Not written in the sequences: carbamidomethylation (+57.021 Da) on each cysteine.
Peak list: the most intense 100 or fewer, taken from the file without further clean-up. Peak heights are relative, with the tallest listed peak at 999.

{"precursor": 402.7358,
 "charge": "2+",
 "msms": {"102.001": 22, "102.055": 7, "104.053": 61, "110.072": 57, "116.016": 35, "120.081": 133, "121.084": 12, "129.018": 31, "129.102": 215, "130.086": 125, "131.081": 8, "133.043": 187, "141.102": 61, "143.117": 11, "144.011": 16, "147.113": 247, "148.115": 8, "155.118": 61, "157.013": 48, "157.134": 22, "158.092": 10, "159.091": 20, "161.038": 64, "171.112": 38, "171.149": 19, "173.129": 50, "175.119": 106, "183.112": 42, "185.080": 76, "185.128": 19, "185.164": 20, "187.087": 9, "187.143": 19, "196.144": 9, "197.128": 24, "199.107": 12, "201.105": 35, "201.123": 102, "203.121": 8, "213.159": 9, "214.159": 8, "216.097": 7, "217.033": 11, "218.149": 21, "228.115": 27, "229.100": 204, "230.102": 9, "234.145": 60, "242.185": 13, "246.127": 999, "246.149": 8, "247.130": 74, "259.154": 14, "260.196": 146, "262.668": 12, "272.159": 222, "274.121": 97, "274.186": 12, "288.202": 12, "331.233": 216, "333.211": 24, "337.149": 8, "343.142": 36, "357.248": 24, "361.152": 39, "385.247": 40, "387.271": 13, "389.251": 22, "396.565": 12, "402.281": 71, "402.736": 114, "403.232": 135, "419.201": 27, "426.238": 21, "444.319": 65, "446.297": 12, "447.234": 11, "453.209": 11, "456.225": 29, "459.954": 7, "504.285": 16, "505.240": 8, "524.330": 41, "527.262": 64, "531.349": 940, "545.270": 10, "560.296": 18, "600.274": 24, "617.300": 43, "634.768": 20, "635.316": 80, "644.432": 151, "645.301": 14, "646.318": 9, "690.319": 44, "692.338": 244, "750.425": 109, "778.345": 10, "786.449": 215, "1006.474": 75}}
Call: CISIALK
Probability correct: 99%
Mass error: -0.6 ppm
Explained intensity: 60%
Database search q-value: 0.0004
Protein match: DnaJ homolog subfamily B member 12 (DNAJB12, Q9NXW2)
Protein positions: 11-17
Order not fixed by the main ion series: none
Ion assignments: 246.127: a2, 531.349: y5, 147.113: y1, 272.159: internal-SIA, 331.233: y3, 129.102: y1-H2O, 133.043: a1, 644.432: y6, 260.196: y2, 130.086: y1-NH3, 402.736: parent 2+, 201.123: internal-IS, 274.121: b2, 247.130: a2 iso1, 444.319: y4, 527.262: b5-H2O, 173.129: internal-IS-CO, 183.112: internal-IS-H2O, 361.152: b3, 343.142: b3-H2O, 456.225: b4-H2O, 157.134: internal-IA-CO, 185.128: internal-IA, 242.185: y2-H2O, 545.270: b5, 148.115: y1 iso1

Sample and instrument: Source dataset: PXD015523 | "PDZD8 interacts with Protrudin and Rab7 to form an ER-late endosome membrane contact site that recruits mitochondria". This one is from Homo sapiens. DSP-crosslinked HCT116 lysates; antibody pull-down on protein G magnetic beads, on-column trypsin digestion, C18 StageTips; 50 cm PepMap column, 140 min gradient, Q Exactive Plus, data-dependent top-10 HCD; MaxQuant/Andromeda peak lists. Experimental condition: strain: HCT116; material: cells; treatment: DSP crosslinking; extract: immunoprecipitation, on-bead tryptic digest. Peptides were produced with trypsin as the protease. Instrument for these spectra: Q Exactive Plus. Fragment m/z values are singly charged equivalents where a charge could be assigned, and as recorded otherwise.